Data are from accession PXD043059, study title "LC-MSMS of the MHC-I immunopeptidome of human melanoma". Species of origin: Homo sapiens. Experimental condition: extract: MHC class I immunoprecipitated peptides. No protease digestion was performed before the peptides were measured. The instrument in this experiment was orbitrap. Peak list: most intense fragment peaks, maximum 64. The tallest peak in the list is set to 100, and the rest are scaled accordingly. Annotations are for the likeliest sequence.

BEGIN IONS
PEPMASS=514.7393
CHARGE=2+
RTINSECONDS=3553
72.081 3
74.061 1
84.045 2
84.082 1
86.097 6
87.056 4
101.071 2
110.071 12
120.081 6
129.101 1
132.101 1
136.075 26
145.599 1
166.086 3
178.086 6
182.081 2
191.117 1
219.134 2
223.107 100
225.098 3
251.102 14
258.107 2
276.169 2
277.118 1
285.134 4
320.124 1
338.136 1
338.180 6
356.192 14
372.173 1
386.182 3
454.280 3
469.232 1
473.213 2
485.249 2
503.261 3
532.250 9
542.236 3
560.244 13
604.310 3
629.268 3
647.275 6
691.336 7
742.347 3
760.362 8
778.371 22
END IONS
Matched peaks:
132.101 y(1) +L
219.134 y(2) +S
356.192 y(3) +H
503.261 y(4) +F
604.310 y(5) +T
691.336 y(6) +S
778.371 y(7) +S
251.102 b(2) +SY
338.136 b(3) +S
338.180 y(3)-H2O
485.249 y(4)-H2O
760.362 y(7)-H2O
320.124 b(3)-H2O
223.107 a(2)
225.098 HS internal
285.134 FH internal
386.182 TFH internal
473.213 STFH internal
74.061 imm. T
86.097 imm. L/I
110.071 imm. H
120.081 imm. F
136.075 imm. Y
Putative peptide: SYSSTFHSL
Conf.: near certain, 99%
Other possibilities: nothing close
Formula: C46H65N11O16; Theoretical neutral mass: 1027.4611 Da; Backbone bonds with an ion: 7 of 8; Observed mass: 1027.464 Da; Order not shown by the fragments: S1-Y2